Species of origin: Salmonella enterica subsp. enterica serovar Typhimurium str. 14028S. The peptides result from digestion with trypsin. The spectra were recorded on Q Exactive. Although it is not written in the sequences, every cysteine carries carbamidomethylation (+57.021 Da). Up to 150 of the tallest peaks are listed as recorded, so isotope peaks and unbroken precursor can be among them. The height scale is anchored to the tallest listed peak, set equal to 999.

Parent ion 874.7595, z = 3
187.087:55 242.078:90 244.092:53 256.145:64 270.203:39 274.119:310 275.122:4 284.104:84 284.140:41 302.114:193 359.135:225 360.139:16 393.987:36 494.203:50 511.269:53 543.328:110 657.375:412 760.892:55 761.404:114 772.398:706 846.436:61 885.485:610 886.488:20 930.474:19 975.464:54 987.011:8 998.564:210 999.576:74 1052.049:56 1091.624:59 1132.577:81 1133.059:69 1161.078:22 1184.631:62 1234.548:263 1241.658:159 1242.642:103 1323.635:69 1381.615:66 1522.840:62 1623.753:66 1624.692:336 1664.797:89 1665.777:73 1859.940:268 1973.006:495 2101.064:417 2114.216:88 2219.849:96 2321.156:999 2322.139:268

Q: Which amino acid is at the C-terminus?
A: Lysine, symbol K.

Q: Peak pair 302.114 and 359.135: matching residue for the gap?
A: Difference 57.021, in line with glycine (G) (residue mass 57.021).

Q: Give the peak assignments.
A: y4+ = 543.328, y6+ = 657.375, y7+ = 772.398, y8+ = 885.485, y9+ = 998.564, y11+ = 1184.631, y12+ = 1241.658, y17+ = 1859.940, y17++ = 930.474, y18+ = 1973.006, y18++ = 987.011, y19+ = 2101.064, y20++ = 1132.577, y21+ = 2321.156, y21++ = 1161.078, b2+ = 302.114, b3+ = 359.135, b10+ = 1234.548, b11+ = 1381.615, b14+ = 1624.692, b2-H2O+ = 284.104, a2+ = 274.119, internal GGE = 244.092, internal PW-CO = 256.145, internal PW = 284.140, a2+ isotope = 275.122, b3+ isotope = 360.139, y8+ isotope = 886.488, y9+ isotope = 999.576

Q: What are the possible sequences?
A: DWGYQLARDEFGGELIDGGPWLK [very strong, 99%]

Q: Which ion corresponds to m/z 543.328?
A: m/z 543.328 = y4+; the last 4 residues (PWLK), charge 1+.

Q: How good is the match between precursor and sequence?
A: The calculated m/z equals 874.7590; accordingly, the error equals +0.6 ppm.